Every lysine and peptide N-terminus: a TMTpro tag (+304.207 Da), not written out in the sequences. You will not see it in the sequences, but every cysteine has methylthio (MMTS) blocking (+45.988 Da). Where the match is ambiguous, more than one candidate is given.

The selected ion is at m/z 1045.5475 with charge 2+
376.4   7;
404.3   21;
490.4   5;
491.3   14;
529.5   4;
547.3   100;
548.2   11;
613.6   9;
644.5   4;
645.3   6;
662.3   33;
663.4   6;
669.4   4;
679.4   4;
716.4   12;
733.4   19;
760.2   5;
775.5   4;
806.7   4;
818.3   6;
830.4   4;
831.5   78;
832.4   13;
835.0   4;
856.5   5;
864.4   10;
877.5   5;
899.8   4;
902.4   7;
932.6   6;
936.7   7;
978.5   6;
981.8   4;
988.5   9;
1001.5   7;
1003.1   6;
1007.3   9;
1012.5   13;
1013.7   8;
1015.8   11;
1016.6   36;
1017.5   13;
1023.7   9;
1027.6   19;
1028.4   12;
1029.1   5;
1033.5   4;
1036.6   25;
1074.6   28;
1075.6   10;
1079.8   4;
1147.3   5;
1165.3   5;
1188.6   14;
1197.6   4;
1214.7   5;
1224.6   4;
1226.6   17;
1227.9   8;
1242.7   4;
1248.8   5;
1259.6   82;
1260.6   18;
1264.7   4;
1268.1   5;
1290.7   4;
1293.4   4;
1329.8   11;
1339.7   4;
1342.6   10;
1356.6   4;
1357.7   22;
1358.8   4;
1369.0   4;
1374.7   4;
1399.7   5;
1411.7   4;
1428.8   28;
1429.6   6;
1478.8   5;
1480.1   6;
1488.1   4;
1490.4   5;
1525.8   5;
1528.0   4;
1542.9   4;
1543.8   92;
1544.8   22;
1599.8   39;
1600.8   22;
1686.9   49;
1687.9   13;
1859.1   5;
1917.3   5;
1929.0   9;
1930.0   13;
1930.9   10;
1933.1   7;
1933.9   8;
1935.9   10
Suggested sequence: VSPQDANPLMAN[Deamidated]GTLTR
How sure: secure, 99%
Chemical formula: C82[13C]7H149N23[15N]2O30S
Precursor error: +0.3 ppm
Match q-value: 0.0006
Source protein: Catenin delta-1 (CTNND1, O60716)
Position in protein: 46-62
Peak identities: 547.3 -> y5, 1543.8 -> b12, 1259.6 -> y12, 831.5 -> b5, 1686.9 -> y16, 1599.8 -> y15, 1016.6 -> b7, 662.3 -> y6, 1428.8 -> b11, 1074.6 -> y10, 1036.6 -> parent-H2O++, 1544.8 -> b12 13C, 1357.7 -> b10, 1600.8 -> b13, 404.3 -> b1, 733.4 -> y7, 1260.6 -> y12 13C, 1226.6 -> b9, 491.3 -> b2, 1188.6 -> y11, 832.4 -> b5 13C, 1017.5 -> b7 13C, 1687.9 -> y16 13C, 716.4 -> b4, 1329.8 -> a10, 548.2 -> y5 13C, 1075.6 -> y10 13C, 864.4 -> y8, 988.5 -> a7, 376.4 -> a1, 902.4 -> b6, 1429.6 -> b11 13C, 645.3 -> y6-NH3, 663.4 -> y6 13C, 490.4 -> y4, 1525.8 -> b12-H2O, 1411.7 -> b11-NH3, 1374.7 -> y13, 1339.7 -> b10-H2O, 1242.7 -> y12-NH3, 1358.8 -> b10 13C, 1356.6 -> y13-H2O

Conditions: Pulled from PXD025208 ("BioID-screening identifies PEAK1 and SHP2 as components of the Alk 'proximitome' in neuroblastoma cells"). The analysed material came from Homo sapiens. Experimental condition: strain: neuroblastoma cell line expressing inducible ALK-BirA*; material: cells; extract: streptavidin pull-down of biotinylated proteins. The protease used was trypsin. How were the spectra acquired? On Orbitrap Fusion Lumos, using CID. Fragment m/z values are accurate only to about 0.5.